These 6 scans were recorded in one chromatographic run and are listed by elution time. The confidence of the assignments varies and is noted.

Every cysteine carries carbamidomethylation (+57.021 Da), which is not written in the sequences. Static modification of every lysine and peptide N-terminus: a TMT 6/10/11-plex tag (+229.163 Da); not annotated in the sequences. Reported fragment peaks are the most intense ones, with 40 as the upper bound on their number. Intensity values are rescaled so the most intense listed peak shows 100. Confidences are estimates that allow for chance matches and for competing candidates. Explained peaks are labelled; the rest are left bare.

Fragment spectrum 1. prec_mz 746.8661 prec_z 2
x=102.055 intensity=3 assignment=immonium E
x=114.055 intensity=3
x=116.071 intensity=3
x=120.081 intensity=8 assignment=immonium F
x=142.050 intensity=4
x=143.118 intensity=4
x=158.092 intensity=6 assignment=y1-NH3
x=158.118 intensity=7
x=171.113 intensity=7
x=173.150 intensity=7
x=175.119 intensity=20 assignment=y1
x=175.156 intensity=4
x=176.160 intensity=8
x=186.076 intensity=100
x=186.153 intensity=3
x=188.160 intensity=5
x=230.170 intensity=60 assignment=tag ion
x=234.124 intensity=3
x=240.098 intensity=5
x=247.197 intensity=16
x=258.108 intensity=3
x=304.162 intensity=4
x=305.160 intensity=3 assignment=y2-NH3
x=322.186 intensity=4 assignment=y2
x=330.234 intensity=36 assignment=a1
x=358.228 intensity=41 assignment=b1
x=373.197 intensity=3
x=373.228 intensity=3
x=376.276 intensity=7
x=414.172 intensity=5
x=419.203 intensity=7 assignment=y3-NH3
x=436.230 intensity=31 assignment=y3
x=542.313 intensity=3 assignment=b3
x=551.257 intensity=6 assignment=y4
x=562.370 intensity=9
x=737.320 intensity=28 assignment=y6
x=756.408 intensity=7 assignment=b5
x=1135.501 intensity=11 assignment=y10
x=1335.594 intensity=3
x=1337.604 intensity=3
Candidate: QPSVDGEDNFR
Estimated probability: 99%
PTMs: only the fixed ones
Molecular formula: C60[13C]4H98N17[15N]O23
Share of listed intensity explained: 56%
Bonds covered: 7 of 10
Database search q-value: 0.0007
Protein's organism: Mus musculus

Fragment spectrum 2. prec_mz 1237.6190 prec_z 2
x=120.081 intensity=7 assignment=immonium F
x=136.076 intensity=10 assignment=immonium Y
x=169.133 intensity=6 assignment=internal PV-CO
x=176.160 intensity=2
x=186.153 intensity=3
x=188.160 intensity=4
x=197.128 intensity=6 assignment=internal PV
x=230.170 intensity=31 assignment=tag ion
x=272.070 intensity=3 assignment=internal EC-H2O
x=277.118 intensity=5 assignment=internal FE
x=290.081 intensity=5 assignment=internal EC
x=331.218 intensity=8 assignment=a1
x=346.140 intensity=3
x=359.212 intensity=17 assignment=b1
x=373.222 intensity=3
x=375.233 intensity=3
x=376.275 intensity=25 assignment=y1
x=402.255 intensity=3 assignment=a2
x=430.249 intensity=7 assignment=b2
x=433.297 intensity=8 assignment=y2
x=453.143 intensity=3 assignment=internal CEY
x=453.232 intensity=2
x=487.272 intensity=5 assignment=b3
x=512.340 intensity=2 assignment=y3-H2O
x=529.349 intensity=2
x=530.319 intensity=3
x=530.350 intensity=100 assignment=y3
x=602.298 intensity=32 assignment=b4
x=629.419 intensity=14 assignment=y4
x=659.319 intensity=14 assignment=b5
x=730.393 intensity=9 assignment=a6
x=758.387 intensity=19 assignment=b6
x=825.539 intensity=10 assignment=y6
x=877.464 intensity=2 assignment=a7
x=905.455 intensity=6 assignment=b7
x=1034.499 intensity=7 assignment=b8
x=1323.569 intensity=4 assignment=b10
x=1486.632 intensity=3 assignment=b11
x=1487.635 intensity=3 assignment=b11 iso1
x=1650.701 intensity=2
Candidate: EAGDGVFECEYYPVVPGK
Estimated probability: 99%
PTMs: only the fixed ones
Molecular formula: C107[13C]8H170N22[15N]2O34S
Share of listed intensity explained: 93%
Bonds covered: 15 of 17
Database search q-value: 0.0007
Protein's organism: Mus musculus

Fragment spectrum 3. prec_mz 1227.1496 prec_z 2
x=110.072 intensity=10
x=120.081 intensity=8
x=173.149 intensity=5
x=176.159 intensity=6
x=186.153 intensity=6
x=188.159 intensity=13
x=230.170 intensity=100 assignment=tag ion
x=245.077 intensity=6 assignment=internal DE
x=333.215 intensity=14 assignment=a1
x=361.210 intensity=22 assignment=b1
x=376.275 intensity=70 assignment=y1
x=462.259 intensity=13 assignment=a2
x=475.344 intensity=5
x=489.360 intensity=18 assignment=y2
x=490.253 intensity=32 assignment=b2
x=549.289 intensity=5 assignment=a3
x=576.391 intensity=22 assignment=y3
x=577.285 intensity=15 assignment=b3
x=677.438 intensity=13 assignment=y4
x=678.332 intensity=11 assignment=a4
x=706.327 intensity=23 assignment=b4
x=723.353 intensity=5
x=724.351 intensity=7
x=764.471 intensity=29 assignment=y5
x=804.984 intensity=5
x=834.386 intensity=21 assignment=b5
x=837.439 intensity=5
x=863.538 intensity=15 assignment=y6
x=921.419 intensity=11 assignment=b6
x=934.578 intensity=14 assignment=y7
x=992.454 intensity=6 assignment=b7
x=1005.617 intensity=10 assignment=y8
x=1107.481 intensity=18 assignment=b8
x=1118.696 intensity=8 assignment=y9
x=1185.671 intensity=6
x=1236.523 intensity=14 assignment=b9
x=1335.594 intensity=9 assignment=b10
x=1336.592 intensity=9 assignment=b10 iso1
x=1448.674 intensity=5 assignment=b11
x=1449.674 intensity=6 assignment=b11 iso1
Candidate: MESEQSADEVLAAVSTSLK
Estimated probability: 99%
PTMs: only the fixed ones
Molecular formula: C98[13C]8H179N23[15N]2O38S
Share of listed intensity explained: 87%
Bonds covered: 18 of 18
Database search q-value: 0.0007
Protein's organism: Mus musculus

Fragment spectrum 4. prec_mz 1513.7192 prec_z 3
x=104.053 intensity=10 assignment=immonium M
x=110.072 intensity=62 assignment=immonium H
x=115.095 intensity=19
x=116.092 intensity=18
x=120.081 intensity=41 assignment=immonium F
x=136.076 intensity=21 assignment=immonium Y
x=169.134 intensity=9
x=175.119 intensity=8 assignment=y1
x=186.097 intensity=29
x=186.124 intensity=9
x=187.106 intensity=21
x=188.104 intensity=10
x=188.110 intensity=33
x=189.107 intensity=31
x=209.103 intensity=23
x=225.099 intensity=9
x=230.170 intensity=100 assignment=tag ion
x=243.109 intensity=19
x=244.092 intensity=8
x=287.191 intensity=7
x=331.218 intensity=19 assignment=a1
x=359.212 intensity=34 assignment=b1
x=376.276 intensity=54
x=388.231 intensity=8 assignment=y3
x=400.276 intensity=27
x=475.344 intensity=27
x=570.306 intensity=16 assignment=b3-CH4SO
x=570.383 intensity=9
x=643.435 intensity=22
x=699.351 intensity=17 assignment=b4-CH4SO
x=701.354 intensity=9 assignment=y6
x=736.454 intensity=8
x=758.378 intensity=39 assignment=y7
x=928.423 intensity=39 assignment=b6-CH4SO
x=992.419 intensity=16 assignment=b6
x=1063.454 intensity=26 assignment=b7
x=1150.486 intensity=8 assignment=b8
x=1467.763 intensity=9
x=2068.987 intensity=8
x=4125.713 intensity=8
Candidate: EM(ox)QENDASMQNVVFDYLHATAFQGTPLAQAVEGPSENVR
Estimated probability: 60%
Competing matches: anything else, 40%

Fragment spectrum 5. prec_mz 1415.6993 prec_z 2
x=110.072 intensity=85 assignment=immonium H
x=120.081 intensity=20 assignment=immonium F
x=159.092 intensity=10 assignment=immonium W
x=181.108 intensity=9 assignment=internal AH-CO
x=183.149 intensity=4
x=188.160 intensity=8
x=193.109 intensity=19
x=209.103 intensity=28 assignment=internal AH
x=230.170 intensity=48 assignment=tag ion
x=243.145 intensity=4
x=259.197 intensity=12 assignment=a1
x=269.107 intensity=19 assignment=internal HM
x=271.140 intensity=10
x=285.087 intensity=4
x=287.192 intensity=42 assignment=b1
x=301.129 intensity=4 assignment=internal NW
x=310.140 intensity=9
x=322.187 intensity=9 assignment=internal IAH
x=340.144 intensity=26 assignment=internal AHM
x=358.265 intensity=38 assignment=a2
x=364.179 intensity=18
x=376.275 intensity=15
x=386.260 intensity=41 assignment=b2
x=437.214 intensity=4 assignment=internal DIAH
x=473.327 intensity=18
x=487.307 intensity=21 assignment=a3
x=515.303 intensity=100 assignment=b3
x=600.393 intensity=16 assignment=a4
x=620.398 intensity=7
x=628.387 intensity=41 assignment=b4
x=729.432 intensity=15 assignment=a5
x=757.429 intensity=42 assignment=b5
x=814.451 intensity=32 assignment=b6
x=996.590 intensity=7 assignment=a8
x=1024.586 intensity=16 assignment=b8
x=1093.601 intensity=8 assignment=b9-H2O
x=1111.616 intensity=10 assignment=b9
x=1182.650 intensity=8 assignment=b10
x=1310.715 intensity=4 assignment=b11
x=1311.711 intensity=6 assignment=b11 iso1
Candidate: GVEIEGPLSAQTNWDIAHMISGFE
Estimated probability: 90%
PTMs: only the fixed ones
Molecular formula: C123[13C]4H193N30[15N]O40S
Share of listed intensity explained: 86%
Bonds covered: 10 of 23
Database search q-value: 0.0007
Protein's organism: Mus musculus

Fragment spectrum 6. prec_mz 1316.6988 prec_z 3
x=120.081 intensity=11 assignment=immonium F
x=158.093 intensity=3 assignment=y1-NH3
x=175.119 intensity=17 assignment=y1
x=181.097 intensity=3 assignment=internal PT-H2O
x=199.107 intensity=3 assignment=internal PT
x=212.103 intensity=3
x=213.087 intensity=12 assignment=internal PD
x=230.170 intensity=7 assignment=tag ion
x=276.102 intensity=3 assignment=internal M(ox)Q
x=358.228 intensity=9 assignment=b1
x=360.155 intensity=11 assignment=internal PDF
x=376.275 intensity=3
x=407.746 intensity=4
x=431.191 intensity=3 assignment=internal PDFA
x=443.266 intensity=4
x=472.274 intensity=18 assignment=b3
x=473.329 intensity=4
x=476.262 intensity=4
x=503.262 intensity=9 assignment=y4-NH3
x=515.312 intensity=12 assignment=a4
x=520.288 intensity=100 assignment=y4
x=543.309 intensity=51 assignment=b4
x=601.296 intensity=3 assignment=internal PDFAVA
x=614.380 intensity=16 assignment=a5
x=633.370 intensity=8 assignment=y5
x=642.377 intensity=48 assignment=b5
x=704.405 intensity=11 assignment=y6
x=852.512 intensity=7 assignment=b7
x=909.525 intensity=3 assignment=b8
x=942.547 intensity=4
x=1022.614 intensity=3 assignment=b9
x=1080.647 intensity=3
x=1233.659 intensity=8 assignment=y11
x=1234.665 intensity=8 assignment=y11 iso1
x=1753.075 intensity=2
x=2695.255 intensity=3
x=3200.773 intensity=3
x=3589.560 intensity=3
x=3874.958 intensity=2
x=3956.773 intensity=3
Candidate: QGGAVPIGIGIGNADISEM(ox)QTISFIPDFAVAIPTFR
Estimated probability: 90%
PTMs: oxidation on M19
Molecular formula: C176[13C]4H284N43[15N]O53S
Share of listed intensity explained: 89%
Bonds covered: 12 of 35
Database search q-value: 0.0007
Protein's organism: Mus musculus

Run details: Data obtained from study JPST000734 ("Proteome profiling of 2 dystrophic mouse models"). Species sampled: Mus musculus. Conditions of this sample: strain: C57BL/6 background; material: tibialis anterior muscle; health: mixed: healthy and Duchenne muscular dystrophy models; time: 16 weeks of age; multiplexed genotypes: wild type, mdx, mdx52 (3 mice each); fraction: IEF fraction 16. The proteins were cleaved with trypsin. Recorded with HCD fragmentation (instrument: Q Exactive).